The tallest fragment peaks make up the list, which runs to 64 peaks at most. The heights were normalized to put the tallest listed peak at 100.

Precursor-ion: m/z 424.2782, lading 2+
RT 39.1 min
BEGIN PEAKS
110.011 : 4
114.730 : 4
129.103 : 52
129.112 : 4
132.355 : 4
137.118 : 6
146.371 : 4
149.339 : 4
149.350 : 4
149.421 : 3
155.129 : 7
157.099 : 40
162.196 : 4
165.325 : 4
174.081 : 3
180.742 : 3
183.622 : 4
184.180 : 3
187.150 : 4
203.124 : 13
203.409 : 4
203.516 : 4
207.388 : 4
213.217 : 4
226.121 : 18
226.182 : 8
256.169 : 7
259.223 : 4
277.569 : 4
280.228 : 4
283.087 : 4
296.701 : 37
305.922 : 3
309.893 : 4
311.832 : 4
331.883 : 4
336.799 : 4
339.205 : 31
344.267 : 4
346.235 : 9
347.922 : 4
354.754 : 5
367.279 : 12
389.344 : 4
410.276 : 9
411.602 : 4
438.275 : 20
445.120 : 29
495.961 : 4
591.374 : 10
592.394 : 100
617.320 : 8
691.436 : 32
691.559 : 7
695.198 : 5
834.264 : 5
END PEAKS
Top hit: GVVPQLVK(+8.01) 98%
Chemical formula: C33[13C]6H70N8[15N]2O10
Theoretical neutral mass: 846.5418 Da
Error: +0.0 ppm
Cleavages seen: 4 of 7
Protein: Pyruvate kinase I (pykF, P0AD62)
Protein positions: 414-421
Organism: Escherichia coli
Interpreted peaks: 129.103: a2, 137.118: y1-18, 155.129: y1, 157.099: b2, 226.121: int PQ, 256.169: b3, 296.701: y5^2, 339.205: int PQL, 346.235: y6^2, 367.279: y3, 438.275: int VPQL, 592.394: y5

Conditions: Organism(s): Escherichia coli. Cleavage enzyme: trypsin. Which instrument and fragmentation? LTQ Orbitrap Elite and HCD.